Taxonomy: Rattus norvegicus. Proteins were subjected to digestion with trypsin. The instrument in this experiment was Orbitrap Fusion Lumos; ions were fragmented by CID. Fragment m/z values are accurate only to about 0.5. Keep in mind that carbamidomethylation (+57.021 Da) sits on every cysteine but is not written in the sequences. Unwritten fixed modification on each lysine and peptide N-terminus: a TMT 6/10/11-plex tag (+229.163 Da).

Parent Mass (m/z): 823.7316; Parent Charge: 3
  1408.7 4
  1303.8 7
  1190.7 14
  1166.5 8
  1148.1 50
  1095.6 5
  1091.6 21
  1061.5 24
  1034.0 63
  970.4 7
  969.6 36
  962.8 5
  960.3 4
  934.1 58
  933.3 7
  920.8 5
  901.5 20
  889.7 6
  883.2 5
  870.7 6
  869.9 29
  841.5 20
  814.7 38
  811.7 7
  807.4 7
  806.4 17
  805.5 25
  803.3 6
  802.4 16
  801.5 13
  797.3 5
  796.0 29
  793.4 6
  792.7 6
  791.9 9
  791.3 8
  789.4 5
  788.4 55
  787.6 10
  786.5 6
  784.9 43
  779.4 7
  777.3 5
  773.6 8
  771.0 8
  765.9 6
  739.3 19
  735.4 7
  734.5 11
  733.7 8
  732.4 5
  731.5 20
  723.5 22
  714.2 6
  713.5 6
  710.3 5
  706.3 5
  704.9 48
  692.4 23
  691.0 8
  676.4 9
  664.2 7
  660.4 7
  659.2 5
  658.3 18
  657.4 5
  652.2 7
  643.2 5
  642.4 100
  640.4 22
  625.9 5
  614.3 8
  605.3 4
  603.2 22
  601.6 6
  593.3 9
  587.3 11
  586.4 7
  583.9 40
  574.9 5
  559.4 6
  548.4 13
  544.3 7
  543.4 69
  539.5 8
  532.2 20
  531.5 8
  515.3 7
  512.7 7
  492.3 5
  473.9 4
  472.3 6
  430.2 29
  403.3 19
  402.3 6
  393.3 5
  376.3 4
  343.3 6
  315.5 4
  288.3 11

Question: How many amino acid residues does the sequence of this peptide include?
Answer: 20 residues.

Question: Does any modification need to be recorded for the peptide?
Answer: The answer is no.

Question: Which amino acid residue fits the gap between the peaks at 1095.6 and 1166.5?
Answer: Peak-to-peak difference 70.9; matches alanine (A), residue mass 71.0.

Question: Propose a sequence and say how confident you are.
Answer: HLDGENEAALECLGQAEDLR
Match probability: 0.99
Next best: nothing close

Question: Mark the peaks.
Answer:
1034.0 b17 2+
934.1 b15 2+
788.4 y7
1148.1 b19 2+
704.9 b11 2+
784.9 b12 2+
583.9 b9 2+
969.6 b16 2+
869.9 b14 2+
1061.5 y9
603.2 y5
640.4 b10 2+
723.5 y13 2+
1091.6 b18 2+
532.2 y4
731.5 y6
841.5 b13 2+
901.5 y8
403.3 y3
1190.7 y10
548.4 b8 2+
288.3 y2
1166.5 b9
512.7 b7 2+
1303.8 y11
789.4 y7 isotope
1095.6 b8
732.4 y6 isotope
1408.7 b11

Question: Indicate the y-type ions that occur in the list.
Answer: y2, y3, y4, y5, y6, y7, y8, y9, y10, y11 and y13.

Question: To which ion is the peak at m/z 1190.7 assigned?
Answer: For m/z 1190.7, the assignment is y10: the last 10 residues (ECLGQAEDLR), charge 1+.

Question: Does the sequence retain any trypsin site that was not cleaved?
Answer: No missed sites.

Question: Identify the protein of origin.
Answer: Interferon-induced protein with tetratricopeptide repeats 3 (Ifit3, A0ABK0M1M6), residues 116 to 135.